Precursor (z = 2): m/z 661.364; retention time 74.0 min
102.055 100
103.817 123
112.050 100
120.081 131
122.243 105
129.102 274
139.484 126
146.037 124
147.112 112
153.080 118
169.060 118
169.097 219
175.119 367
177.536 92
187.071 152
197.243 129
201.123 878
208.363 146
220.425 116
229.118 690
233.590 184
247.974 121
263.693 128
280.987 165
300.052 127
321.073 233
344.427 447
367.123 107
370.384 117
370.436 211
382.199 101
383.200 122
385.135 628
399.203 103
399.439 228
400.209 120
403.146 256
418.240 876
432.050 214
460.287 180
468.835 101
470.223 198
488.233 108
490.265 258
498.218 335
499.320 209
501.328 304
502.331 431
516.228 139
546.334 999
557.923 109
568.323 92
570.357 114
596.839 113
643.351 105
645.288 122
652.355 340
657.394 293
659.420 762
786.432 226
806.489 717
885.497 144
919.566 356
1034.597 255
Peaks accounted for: y1 175.119; y4 418.240; y5 546.334; y6 659.420; y7 806.489; y8 919.566; y8++ 460.287; y9 1034.597; y10++ 568.323; y11++ 596.839; b2 187.071; b4 403.146; b5 516.228; b2-H2O 169.060; b4-H2O 385.135; b5-H2O 498.218; b6-H2O 645.288; a1 102.055; a5 488.233; precursor-H2O++ 652.355; int DL-CO 201.123; int DL 229.118; immonium F 120.081
Sequence: EGTDLFLKSGVR (90%)
Modified residues: none | Elemental formula: C58H96N16O19 | Theoretical neutral mass: 1320.7038 Da | Cleavages seen: 9 of 11 | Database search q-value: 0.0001

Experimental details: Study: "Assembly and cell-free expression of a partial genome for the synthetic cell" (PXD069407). Proteins were subjected to digestion with trypsin. Data acquired on Q Exactive.